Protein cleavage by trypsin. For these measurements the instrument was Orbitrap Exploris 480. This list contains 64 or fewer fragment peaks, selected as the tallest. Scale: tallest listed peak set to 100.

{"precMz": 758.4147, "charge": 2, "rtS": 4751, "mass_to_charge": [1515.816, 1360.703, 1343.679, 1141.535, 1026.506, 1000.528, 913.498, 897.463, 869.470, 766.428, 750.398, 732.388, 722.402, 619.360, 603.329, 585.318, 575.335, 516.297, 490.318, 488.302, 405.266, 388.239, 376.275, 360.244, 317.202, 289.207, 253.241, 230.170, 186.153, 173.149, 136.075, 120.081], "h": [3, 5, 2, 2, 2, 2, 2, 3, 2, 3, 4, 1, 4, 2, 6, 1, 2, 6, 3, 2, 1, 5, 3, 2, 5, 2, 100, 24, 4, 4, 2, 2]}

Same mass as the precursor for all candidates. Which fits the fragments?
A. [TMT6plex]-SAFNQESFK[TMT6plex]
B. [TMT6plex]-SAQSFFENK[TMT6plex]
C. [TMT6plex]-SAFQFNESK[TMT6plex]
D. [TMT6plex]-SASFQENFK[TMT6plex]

B.

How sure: confident, 99%
Peak assignments: 376.275 (y1) | 490.318 (y2) | 619.360 (y3) | 766.428 (y4) | 913.498 (y5) | 1000.528 (y6) | 317.202 (b1) | 388.239 (b2) | 516.297 (b3) | 603.329 (b4) | 750.398 (b5) | 897.463 (b6) | 1026.506 (b7) | 585.318 (b4-H2O) | 732.388 (b5-H2O) | 289.207 (a1) | 360.244 (a2) | 488.302 (a3) | 575.335 (a4) | 722.402 (a5) | 869.470 (a6) | 1515.816 (precursor) | 120.081 (immonium F) | 230.170 (cleaved tag)